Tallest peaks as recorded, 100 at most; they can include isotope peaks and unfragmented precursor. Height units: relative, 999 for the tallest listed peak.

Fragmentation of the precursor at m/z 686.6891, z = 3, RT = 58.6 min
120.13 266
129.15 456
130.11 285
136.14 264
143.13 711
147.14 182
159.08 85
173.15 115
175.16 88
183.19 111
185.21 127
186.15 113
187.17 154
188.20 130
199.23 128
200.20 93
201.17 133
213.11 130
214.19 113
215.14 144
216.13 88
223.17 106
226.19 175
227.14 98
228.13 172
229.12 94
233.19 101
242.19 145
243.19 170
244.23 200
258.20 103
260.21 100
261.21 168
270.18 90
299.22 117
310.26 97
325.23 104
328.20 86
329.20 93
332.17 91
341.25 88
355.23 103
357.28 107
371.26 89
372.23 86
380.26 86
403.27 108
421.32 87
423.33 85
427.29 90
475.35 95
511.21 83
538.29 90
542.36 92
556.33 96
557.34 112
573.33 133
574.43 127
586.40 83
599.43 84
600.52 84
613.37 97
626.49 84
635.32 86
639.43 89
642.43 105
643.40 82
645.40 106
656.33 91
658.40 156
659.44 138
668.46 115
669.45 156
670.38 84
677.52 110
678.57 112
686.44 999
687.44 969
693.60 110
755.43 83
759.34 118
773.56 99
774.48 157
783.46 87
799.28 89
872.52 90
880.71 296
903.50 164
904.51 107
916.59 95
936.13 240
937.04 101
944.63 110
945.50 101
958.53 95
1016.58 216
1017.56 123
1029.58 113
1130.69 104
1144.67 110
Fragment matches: y1 +K (147.14); y3 +GG (261.21); y4 +A (332.17); y5 +A (403.27); y7 +LE (645.40); y8 +E (774.48); y9 +E (903.50); y10 +I (1016.58); y11 +K (1144.67); y16 2+ (880.71); y17 2+ +Q (944.63); b2 +(+57.02)-IQ (299.22); b4 +NE (542.36); b6 +LQ (783.46); y1-H2O (129.15); y2-NH3 (187.17); y3-H2O (243.19); y3-NH3 (244.23); a1 (143.13); y9 iso1 (904.51); y10 iso1 (1017.56)
Interpretation: (+57.02)-IQNELQMKIEELEAAGGK
Match confidence: very likely
Modified residues: carbamidomethylation on the N-terminus
Monoisotopic mass: 2057.0463 Da
Error: -0.4 ppm
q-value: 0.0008
Neutral mass: 2057.045 Da
Residues whose order the peaks leave open: N3-E4, L5-Q6, L12-E13

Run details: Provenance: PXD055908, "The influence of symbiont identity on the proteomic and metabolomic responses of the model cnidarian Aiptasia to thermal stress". This sample is of Exaiptasia diaphana origin. The digest was prepared with trypsin. Peptides were fragmented with HCD and the spectra were recorded on Orbitrap Fusion Lumos. Expect fragment mass errors of up to 0.5 m/z.